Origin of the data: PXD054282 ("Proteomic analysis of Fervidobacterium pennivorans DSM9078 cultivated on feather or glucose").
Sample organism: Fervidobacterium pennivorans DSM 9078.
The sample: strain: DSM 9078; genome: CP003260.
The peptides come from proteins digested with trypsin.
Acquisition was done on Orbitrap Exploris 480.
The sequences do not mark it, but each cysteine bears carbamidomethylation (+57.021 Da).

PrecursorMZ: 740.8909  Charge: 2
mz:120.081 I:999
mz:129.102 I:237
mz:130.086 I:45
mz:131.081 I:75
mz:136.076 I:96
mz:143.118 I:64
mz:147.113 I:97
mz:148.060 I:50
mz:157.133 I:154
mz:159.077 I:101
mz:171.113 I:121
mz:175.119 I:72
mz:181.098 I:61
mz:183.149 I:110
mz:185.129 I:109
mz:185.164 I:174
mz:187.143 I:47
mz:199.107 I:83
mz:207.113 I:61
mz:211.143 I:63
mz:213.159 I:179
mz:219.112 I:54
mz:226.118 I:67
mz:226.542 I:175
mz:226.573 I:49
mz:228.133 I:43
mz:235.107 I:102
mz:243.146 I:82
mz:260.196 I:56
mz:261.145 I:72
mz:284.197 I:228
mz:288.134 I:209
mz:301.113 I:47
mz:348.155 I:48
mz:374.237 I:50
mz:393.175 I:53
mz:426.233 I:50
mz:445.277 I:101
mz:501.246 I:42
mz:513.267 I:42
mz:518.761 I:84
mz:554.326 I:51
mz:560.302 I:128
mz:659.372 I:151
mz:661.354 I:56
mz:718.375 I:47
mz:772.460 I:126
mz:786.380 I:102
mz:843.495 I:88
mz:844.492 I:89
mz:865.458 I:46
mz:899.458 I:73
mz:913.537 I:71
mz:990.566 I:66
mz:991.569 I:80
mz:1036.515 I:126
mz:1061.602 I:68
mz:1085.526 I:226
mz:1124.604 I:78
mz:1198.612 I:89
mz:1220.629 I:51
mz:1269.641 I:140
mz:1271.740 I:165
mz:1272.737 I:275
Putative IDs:
* KM[Oxidation]IDTLFNGLAIE: uncertain
Neutral mass: 1479.767 Da
Explained peaks: 120.081 immonium F, 148.060 y1+, 261.145 y2+, 518.761 b9++, 718.375 b6+, 865.458 b7+, 1036.515 b9+, 1220.629 b11+